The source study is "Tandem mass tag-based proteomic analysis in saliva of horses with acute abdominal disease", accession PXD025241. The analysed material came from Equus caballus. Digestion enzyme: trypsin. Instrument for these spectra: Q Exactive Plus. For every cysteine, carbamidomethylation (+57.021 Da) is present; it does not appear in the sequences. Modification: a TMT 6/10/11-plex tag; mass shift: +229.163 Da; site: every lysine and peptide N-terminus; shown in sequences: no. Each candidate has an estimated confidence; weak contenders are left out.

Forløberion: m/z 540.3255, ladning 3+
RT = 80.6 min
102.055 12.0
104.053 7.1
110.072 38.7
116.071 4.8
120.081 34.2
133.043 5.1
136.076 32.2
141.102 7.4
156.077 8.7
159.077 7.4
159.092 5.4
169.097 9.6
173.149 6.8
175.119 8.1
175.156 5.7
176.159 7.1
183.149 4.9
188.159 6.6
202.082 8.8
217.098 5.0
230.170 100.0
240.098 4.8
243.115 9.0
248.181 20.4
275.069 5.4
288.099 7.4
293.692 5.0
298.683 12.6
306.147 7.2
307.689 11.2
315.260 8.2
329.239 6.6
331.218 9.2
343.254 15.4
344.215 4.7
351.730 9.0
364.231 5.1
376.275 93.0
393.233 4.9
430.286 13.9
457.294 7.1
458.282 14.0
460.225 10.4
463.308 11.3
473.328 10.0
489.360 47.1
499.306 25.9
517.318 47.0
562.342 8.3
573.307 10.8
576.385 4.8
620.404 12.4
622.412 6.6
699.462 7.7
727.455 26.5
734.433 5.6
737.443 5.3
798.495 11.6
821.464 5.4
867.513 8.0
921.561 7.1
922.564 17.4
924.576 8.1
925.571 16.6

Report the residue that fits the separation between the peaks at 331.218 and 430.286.
That is a gap of 99.068, so it matches valine (V) (residue mass 99.068).

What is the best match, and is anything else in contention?
1. TVSPLASNMLK	very strong

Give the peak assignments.
376.275: y1, 489.360: y2, 620.404: y3, 331.218: b1, 430.286: b2, 517.318: b3, 727.455: b5, 798.495: b6, 499.306: b3-H2O, 867.513: b7-H2O, 699.462: a5, 104.053: imm M, 230.170: tag ion